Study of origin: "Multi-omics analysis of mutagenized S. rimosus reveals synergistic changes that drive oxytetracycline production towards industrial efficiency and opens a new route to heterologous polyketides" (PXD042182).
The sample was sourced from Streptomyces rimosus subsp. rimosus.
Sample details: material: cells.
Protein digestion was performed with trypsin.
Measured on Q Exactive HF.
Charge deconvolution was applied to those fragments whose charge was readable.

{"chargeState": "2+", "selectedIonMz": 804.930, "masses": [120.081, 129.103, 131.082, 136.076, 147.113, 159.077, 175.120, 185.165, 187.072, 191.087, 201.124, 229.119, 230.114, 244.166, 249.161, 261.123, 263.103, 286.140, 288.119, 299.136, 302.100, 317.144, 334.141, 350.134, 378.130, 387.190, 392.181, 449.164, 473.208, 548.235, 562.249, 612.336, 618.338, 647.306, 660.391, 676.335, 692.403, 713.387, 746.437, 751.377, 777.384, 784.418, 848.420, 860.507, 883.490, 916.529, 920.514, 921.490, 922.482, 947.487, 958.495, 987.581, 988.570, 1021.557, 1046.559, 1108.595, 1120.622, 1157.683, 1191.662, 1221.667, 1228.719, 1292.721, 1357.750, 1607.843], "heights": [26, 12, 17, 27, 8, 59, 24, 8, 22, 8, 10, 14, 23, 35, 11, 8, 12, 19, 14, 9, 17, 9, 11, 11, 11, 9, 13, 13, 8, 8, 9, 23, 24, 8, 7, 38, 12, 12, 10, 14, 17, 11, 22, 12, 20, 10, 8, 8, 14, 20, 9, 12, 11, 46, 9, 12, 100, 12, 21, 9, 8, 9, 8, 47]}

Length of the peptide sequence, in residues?
16 residues.

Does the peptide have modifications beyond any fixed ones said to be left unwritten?
Modifications to report: none.

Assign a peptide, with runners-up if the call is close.
SAASTGLTDISFTLPK (99%)

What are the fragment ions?
147.113: y1 | 244.166: y2 | 692.403: y6 | 920.514: y8 | 1021.557: y9 | 1191.662: y11 | 1292.721: y12 | 159.077: b2 | 230.114: b3 | 317.144: b4 | 129.103: y1-H2O | 299.136: b4-H2O | 131.082: a2 | 387.190: int(GLTD) | 120.081: immonium F